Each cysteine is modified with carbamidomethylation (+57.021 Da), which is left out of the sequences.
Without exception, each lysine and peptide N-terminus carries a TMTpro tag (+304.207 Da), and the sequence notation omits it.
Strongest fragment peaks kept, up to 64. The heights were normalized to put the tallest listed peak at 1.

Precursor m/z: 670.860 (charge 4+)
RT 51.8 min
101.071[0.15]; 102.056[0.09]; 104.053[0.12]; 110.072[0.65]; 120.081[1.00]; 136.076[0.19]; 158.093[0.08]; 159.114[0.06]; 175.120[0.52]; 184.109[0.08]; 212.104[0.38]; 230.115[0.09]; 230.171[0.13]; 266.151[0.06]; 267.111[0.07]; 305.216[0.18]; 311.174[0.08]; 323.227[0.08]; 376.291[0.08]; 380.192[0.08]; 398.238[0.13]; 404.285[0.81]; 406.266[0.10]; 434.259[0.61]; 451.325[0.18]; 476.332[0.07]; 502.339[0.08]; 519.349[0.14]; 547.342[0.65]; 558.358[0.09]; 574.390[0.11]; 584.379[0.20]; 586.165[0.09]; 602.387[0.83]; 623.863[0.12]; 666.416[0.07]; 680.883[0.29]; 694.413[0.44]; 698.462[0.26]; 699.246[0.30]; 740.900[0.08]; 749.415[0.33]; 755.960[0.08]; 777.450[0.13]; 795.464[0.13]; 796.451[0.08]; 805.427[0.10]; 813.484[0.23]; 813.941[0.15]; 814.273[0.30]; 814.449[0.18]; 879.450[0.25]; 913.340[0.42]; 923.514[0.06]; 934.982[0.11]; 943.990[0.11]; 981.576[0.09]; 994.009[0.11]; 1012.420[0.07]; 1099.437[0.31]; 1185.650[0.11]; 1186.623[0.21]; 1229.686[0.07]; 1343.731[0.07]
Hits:
- EIFTQMEHNFMNRPVTLLR, 0.99
Mods: only the fixed ones
Theoretical neutral mass: 2679.3950 Da
Explained intensity: 60%
Taxon: Mus musculus
Order not shown by the fragments: F10-R13, P14-V15, T16-L18
Peak annotations:
120.081 imm F
110.072 imm H
547.342 b2+
434.259 b1+
175.120 y1+
694.413 b3+
212.104 int. TQ-H2O
749.415 y12++
680.883 y11++
698.462 y6+
879.450 y14++
584.379 y5-NH3+
814.449 y13++ M+1
305.216 intact tag
101.071 imm Q
813.941 y13++
519.349 a2+
795.464 b4+
777.450 b4-H2O+
623.863 y10++
104.053 imm M
934.982 y15-NH3++
994.009 y16++
805.427 y13-NH3++
406.266 a1+
102.056 imm E
230.115 int. TQ
158.093 y1-NH3+
502.339 y4+
740.900 y12-NH3++
666.416 a3+
1343.731 y11-NH3+
267.111 int. EH
1229.686 y10-NH3+
923.514 b5+

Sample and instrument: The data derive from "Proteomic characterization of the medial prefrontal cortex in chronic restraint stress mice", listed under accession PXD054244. The sample under study is from Mus musculus. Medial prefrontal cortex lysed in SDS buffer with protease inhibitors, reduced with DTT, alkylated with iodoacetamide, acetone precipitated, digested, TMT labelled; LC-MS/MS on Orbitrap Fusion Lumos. Conditions of this sample: material: medial prefrontal cortex. Peptides were produced with trypsin as the protease. Source instrument: Orbitrap Fusion Lumos.